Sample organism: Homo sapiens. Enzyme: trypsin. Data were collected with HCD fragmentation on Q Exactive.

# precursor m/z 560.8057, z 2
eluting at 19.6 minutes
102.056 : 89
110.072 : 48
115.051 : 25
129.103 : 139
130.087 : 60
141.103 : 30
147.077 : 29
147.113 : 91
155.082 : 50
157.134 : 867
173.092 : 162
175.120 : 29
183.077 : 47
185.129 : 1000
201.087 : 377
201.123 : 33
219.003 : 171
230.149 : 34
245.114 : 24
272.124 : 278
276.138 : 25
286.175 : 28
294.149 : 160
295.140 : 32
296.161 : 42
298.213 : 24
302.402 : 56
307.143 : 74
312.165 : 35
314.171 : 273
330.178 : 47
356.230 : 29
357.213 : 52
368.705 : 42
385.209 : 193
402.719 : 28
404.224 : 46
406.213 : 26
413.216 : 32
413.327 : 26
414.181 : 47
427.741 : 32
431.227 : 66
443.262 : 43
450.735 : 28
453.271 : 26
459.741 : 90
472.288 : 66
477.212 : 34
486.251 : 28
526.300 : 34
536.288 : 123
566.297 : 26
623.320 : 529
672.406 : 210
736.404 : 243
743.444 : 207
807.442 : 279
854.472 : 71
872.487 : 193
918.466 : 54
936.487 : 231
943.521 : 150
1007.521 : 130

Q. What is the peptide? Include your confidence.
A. IAEALSK[+114.0429]M[+15.9949]K, 0.99

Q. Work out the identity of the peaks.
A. 147.11: y1, 294.15: y2, 536.29: y3, 623.32: y4, 312.17: y4++, 736.40: y5, 368.71: y5++, 807.44: y6, 404.22: y6++, 936.49: y7, 1007.52: y8, 185.13: b2, 314.17: b3, 385.21: b4, 129.10: y1-H2O, 130.09: y1-NH3, 230.15: y2-CH4SO, 276.14: y2-H2O, 472.29: y3-CH4SO, 672.41: y5-CH4SO, 743.44: y6-CH4SO, 872.49: y7-CH4SO, 918.47: y7-H2O, 459.74: y7-H2O++, 943.52: y8-CH4SO, 296.16: b3-H2O, 157.13: a2, 286.18: a3, 357.21: a4, 173.09: internal AE-CO, 183.08: internal AE-H2O, 201.09: internal AE, 201.12: internal LS, 272.12: internal AEA, 330.18: internal SK[+114.0429], 443.26: internal LSK[+114.0429], 477.21: internal SK[+114.0429]M[+15.9949], 102.06: E immonium

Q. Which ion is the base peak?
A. That peak, m/z 185.129, is b2: the first 2 residues (IA), charge 1+.